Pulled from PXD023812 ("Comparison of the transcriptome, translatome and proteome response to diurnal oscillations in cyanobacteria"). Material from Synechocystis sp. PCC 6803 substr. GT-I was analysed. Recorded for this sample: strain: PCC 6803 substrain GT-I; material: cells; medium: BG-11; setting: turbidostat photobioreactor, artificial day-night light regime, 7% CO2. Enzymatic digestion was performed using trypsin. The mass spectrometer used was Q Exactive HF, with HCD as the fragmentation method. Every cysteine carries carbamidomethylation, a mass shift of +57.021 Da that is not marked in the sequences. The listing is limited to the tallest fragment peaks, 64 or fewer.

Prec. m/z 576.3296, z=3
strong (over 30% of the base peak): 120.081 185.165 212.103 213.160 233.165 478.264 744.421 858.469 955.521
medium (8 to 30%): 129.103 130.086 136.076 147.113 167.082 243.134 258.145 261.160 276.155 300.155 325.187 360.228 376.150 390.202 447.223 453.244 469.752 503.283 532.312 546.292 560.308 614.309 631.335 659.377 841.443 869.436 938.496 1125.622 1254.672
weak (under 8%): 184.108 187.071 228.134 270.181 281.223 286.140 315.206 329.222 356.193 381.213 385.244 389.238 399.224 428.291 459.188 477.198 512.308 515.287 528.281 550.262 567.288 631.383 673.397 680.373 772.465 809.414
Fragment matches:
120.081: immonium F
129.103: y1-H2O
130.086: y1-NH3
147.113: y1
184.108: PN-CO internal
185.165: a2
187.071: EG internal
212.103: PN internal
213.160: b2
228.134: NL internal
233.165: LF-CO internal
243.134: LE internal
258.145: y2-H2O
261.160: LF internal
276.155: y2
300.155: LEG internal
325.187: LPN internal
356.193: NLQ internal
360.228: b3
389.238: y3
390.202: FLE internal
447.223: FLEG internal
453.244: PNLQ internal
469.752: y8-NH3^2+
478.264: y8^2+
503.283: y4
567.288: PNLQN internal
614.309: y5-NH3
631.335: y5
631.383: a6
659.377: b6
680.373: PNLQNL internal
744.421: y6
772.465: b7
841.443: y7-NH3
858.469: y7
938.496: y8-NH3
955.521: y8
1125.622: y10
1254.672: y11
Match: VLFLEGLPNLQNLEK
Match confidence: almost certain, 99%
PTMs: none | Formula: C80H131N19O23 | Error: +0.3 ppm | Bond coverage: 13 of 14 | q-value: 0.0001 | Source protein: Bacterioferritin BfrB (bfrB, P73287) | Precursor neutral mass: 1725.967 Da | Order taken from the database: V1-L2